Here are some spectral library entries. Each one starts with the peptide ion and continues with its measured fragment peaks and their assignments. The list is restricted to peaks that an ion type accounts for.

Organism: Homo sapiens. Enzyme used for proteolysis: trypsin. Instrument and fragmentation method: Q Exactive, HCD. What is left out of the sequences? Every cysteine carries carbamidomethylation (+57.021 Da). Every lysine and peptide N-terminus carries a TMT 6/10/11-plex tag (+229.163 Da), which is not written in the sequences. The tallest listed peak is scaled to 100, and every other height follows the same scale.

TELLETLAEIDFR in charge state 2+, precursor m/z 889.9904
120.081 13 imm. F
158.092 4 y1-NH3
175.119 15 y1
230.170 50 intact tag
303.223 6 a1
305.161 8 y2-NH3
322.188 100 y2
331.217 9 b1
420.187 2 y3-NH3
432.266 5 a2
437.213 2 y3
460.261 27 b2
545.350 5 a3
550.298 6 y4
573.345 20 b3
686.429 12 b4
787.476 2 a5
815.472 19 b5
863.459 3 y7
880.985 2 p-H2O++
898.509 8 b6-H2O
916.518 19 b6
964.511 6 y8
1011.596 7 b7-H2O
1029.599 2 b7
1075.550 2 y9-H2O
1093.555 5 y9
1100.640 9 b8
1206.639 7 y10
1229.685 8 b9
1319.724 6 y11
1342.770 2 b10
1448.754 5 y12
1457.798 8 b11
Confidence: almost certain

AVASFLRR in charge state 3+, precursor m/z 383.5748
120.081 67 imm. F
143.118 15 int VA-CO
157.108 4 y1-H2O
158.092 9 y1-NH3
171.113 15 int VA
175.119 91 y1
207.113 19 int SF-CO
222.656 3 y3++
230.170 32 intact tag
235.107 5 int SF
273.212 20 a1
296.189 4 y4++
301.207 87 b1
314.193 18 y2-NH3
339.705 5 y5++
372.279 28 a2
375.224 4 y6++
377.571 11 p-H2O+++
400.275 100 b2
424.758 19 y7++
427.277 45 y3-NH3
443.319 9 a3
444.303 10 y3
471.313 73 b3
504.293 4 int SFLR
530.349 13 a4
540.334 15 b4-H2O
558.343 40 b4
574.346 28 y4-NH3
661.377 42 y5-NH3
677.419 6 a5
678.404 9 y5
687.404 3 b5-H2O
705.411 10 b5
732.415 32 y6-NH3
749.440 11 y6
831.483 6 y7-NH3
Confidence: almost certain

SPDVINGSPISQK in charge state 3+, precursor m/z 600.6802
144.077 2 int NG-CO
167.082 1 int SP-H2O
172.071 6 int NG
183.149 41 int PI-CO
185.092 1 int SP
211.144 8 int PI
213.087 2 int PD
228.134 4 int IN
230.170 31 intact tag
280.165 1 int SPI-H2O
289.208 4 a1
298.176 6 int SPI
312.155 5 int PDV
317.202 15 b1
376.275 44 y1
392.249 2 y5-H2O++
401.254 8 y5++
486.326 1 y2-H2O
487.307 8 y2-NH3
504.333 20 y2
529.282 97 b3
573.355 4 y3-H2O
574.339 4 y3-NH3
591.366 98 y3
628.350 100 b4
704.450 14 y4
713.440 6 a5
741.434 33 b5
801.503 40 y5
855.471 10 b6
888.531 2 y6
912.500 8 b7
945.560 1 y7
971.537 6 a8
981.518 12 b8-H2O
999.528 9 b8
1059.593 1 y8
Confidence: almost certain